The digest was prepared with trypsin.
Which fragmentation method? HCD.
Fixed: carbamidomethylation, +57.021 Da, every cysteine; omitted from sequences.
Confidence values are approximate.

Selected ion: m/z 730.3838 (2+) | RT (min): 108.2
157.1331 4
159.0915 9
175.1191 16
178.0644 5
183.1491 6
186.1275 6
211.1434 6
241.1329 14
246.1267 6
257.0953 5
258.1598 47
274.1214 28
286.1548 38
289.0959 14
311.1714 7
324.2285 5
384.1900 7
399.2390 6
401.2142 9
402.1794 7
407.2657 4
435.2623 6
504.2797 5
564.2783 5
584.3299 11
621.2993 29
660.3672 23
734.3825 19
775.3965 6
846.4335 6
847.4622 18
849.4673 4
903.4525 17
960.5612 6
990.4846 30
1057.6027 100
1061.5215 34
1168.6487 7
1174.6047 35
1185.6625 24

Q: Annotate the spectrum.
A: immonium W (159.09), y1 (175.12), a2 (258.16), b2 (286.15), b3 (399.24), y4 (504.28), y6 (660.37), y7 (775.40), y8 (846.43), y9 (903.45), y10 (990.48), y11 (1061.52), y12 (1174.60)

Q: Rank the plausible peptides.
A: WVIASGADGVITDR
Probability: 99%

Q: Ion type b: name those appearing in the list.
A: b2 and b3.